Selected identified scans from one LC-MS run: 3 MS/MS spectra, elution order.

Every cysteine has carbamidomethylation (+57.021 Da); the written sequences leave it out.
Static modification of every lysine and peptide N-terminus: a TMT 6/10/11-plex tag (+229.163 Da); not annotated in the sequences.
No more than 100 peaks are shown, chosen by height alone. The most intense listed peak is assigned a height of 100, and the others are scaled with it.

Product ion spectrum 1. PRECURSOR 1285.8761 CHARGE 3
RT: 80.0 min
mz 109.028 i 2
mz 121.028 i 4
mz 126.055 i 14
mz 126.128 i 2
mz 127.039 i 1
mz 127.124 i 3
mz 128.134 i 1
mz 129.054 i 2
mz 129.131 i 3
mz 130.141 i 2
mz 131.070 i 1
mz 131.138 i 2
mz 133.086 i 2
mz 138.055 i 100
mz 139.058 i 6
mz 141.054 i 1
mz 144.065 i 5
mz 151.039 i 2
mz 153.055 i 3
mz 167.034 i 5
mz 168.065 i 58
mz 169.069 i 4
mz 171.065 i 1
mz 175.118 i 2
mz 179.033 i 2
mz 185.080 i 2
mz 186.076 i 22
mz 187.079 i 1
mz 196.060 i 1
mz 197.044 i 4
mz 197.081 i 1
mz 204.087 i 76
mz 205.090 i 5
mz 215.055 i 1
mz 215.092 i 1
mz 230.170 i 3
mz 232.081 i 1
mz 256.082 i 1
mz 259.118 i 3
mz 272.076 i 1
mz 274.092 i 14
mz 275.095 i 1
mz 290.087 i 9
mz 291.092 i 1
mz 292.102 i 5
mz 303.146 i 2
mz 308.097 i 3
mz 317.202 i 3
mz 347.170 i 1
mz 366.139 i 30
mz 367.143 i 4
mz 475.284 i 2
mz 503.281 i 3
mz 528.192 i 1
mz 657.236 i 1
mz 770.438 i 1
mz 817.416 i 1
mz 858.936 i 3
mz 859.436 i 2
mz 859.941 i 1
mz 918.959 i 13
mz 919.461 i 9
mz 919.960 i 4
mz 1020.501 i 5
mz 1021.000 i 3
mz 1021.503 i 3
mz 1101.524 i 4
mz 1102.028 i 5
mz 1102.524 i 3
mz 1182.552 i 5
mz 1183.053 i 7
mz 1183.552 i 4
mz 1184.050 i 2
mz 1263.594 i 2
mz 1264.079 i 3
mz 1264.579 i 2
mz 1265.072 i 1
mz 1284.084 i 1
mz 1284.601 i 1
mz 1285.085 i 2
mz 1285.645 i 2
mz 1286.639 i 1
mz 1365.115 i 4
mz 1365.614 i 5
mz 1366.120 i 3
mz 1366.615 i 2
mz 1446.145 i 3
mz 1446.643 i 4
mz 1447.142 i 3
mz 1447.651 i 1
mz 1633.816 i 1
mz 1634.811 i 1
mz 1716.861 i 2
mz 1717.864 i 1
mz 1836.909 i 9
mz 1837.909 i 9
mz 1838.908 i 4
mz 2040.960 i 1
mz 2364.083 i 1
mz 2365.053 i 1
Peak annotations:
138.055	ox HexNAc fragment
204.087	ox HexNAc
168.065	ox HexNAc-2H2O
366.139	ox HexHexNAc
186.076	ox HexNAc-H2O
274.092	ox NeuAc-H2O
918.959	Y1^2+
290.087	ox NeuGc-H2O
1836.909	Y1
919.461	Y1^2+ isotope
1837.909	Y1 isotope
1183.053	Y4^2+ isotope
139.058	ox HexNAc fragment isotope
1182.552	Y4^2+
205.090	ox HexNAc isotope
292.102	ox NeuAc
144.065	ox HexNAc fragment
1020.501	Y2^2+
1838.908	Y1 2nd isotope
169.069	ox HexNAc-2H2O isotope
919.960	Y1^2+ 2nd isotope
367.143	ox HexHexNAc isotope
1101.524	b8
1183.552	Y4^2+ 2nd isotope
1021.000	Y2^2+ isotope
503.281	b2
317.202	b1
127.124	reporter ion
1021.503	Y2^2+ 2nd isotope
1102.524	b8 isotope
230.170	tag ion
129.131	reporter ion
308.097	ox NeuGc
131.138	reporter ion
126.128	reporter ion
130.141	reporter ion
475.284	a2
1184.050	Y4^2+ 3rd isotope
175.118	y1
275.095	ox NeuAc-H2O isotope
528.192	ox Hex2HexNAc
187.079	ox HexNAc-H2O isotope
1634.811	Y0 isotope
657.236	ox HexHexNAcNeuAc
1633.816	Y0
347.170	y6^2+
2364.083	Y4
128.134	reporter ion
770.438	b5
291.092	ox NeuGc-H2O isotope
817.416	Y0^2+
Peptide call: SWPAVGN[+2220.7674]CSSAIR as its M+1 isotope, probability 90%
Intensity explained: 80%; Protein: Hemopexin (HPX, Q3SZV7); Taxon: Bos taurus; Stretches of unproven order: P3-V5, G6-N7, S9-I12

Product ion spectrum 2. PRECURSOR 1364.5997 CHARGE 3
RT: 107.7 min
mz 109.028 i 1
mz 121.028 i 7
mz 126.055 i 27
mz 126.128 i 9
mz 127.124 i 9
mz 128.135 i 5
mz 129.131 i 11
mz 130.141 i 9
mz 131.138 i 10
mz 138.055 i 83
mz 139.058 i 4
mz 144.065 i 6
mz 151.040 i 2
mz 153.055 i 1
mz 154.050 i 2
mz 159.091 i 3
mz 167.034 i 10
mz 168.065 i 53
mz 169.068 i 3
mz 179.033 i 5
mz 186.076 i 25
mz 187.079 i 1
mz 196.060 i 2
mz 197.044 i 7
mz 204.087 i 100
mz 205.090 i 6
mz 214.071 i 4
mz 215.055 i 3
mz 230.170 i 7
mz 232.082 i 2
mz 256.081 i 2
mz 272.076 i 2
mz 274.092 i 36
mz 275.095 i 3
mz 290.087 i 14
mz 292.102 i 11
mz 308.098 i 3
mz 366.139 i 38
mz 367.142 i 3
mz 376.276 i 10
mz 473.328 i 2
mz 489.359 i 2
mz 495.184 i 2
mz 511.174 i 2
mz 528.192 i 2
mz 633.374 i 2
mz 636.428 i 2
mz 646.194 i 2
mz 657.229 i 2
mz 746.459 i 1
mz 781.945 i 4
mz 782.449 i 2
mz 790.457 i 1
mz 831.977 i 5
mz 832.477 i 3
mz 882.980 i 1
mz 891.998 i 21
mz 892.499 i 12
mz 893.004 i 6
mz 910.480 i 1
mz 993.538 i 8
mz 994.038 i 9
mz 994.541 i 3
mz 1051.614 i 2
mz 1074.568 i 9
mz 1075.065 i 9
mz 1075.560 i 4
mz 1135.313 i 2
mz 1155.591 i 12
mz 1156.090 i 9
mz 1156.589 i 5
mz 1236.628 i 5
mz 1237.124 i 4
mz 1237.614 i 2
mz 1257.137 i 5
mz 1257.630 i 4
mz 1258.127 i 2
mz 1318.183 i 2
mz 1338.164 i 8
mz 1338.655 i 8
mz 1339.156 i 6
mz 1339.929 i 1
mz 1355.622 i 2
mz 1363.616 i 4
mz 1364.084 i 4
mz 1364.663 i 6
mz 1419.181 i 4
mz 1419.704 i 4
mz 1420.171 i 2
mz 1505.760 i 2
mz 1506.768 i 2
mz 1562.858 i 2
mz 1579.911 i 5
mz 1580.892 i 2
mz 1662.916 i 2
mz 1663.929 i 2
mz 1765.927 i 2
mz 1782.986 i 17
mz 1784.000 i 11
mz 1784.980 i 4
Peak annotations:
204.087	ox HexNAc
138.055	ox HexNAc fragment
168.065	ox HexNAc-2H2O
366.139	ox HexHexNAc
274.092	ox NeuAc-H2O
186.076	ox HexNAc-H2O
891.998	Y1^2+
1782.986	Y1
290.087	ox NeuGc-H2O
892.499	Y1^2+ isotope
1155.591	Y4^2+
1784.000	Y1 isotope
292.102	ox NeuAc
129.131	reporter ion
376.276	y1
131.138	reporter ion
127.124	reporter ion
1156.090	Y4^2+ isotope
1075.065	Y3^2+ isotope
130.141	reporter ion
1074.568	Y3^2+
994.038	Y2^2+ isotope
126.128	reporter ion
993.538	Y2^2+
230.170	tag ion
205.090	ox HexNAc isotope
144.065	ox HexNAc fragment
893.004	Y1^2+ 2nd isotope
1236.628	Y5^2+
1156.589	Y4^2+ 2nd isotope
1579.911	Y0
128.135	reporter ion
139.058	ox HexNAc fragment isotope
1237.124	Y5^2+ isotope
1075.560	Y3^2+ 2nd isotope
367.142	ox HexHexNAc isotope
169.068	ox HexNAc-2H2O isotope
308.098	ox NeuGc
994.541	Y2^2+ 2nd isotope
275.095	ox NeuAc-H2O isotope
528.192	ox Hex2HexNAc
633.374	y3
1237.614	Y5^2+ 2nd isotope
657.229	ox HexHexNAcNeuAc
187.079	ox HexNAc-H2O isotope
746.459	y4
790.457	Y0^2+
Peptide call: FN[+2511.8628]LTEIQEK, probability 90%
Intensity explained: 77%; Stretches of unproven order: F1-E5, Q7-E8

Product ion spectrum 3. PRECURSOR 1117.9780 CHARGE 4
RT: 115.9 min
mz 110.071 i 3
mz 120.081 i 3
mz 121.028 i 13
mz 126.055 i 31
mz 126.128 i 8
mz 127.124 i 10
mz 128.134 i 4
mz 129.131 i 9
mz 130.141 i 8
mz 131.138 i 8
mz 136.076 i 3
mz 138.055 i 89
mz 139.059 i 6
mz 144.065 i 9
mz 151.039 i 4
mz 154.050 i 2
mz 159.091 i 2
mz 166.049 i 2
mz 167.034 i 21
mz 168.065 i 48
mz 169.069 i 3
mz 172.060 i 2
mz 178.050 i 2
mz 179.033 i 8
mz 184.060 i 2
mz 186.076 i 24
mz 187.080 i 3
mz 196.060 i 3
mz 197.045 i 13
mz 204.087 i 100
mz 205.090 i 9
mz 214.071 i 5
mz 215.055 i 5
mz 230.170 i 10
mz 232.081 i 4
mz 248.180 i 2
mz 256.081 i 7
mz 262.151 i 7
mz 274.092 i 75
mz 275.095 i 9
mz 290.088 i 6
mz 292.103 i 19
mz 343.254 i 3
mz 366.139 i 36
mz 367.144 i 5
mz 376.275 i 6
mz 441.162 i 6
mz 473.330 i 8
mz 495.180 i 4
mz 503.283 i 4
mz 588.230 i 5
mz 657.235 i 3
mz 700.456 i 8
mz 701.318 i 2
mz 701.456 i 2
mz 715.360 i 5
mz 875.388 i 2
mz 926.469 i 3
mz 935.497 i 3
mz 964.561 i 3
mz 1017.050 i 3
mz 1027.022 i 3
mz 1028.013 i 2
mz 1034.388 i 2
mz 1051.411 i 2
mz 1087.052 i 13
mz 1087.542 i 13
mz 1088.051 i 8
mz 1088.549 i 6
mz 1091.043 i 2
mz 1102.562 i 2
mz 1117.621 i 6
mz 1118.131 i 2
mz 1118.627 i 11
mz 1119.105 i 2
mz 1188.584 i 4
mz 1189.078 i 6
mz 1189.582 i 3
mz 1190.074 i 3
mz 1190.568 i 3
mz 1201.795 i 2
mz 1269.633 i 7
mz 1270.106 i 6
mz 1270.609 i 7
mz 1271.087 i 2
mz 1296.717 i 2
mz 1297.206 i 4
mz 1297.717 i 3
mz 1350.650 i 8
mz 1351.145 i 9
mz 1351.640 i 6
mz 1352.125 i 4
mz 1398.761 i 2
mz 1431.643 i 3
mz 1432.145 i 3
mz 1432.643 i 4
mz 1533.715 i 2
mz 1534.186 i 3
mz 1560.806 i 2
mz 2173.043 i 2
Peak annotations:
204.087	ox HexNAc
138.055	ox HexNAc fragment
168.065	ox HexNAc-2H2O
366.139	ox HexHexNAc
186.076	ox HexNAc-H2O
1087.052	Y1^2+
127.124	reporter ion
230.170	tag ion
129.131	reporter ion
144.065	ox HexNAc fragment
205.090	ox HexNAc isotope
1351.145	Y4^2+ isotope
130.141	reporter ion
126.128	reporter ion
1350.650	Y4^2+
131.138	reporter ion
262.151	y2
1269.633	b9
1351.640	Y4^2+ 2nd isotope
1189.078	Y2^2+ isotope
139.059	ox HexNAc fragment isotope
367.144	ox HexHexNAc isotope
715.360	b4
1432.643	Y5^2+ 2nd isotope
503.283	b2
1188.584	Y2^2+
128.134	reporter ion
169.069	ox HexNAc-2H2O isotope
343.254	b1
1432.145	Y5^2+ isotope
1431.643	Y5^2+
1189.582	Y2^2+ 2nd isotope
1190.074	Y2^2+ 3rd isotope
187.080	ox HexNAc-H2O isotope
2173.043	Y1
875.388	b5
Peptide call: LCPDCPLLAPLNDSR plus an N-glycan near 2499 Da; its composition is open, probability 90%

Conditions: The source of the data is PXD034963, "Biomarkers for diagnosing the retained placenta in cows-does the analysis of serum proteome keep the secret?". Source species: Bos taurus. The study asked whether the serum proteome of dairy cows reveals biomarkers of retained placenta. Serum collected 12-24 h after calving from 9 cows with retained placenta and 6 with physiologic puerperium was compared by TMT-labelled LC-MS/MS, with each run holding five samples plus a pooled internal standard. Conditions of this sample: material: serum; time: 12-24 h after calving; mixed groups: retained placenta and physiologic puerperium samples plus pooled internal standard. The protein sample was treated with trypsin for digestion. Acquired on Q Exactive.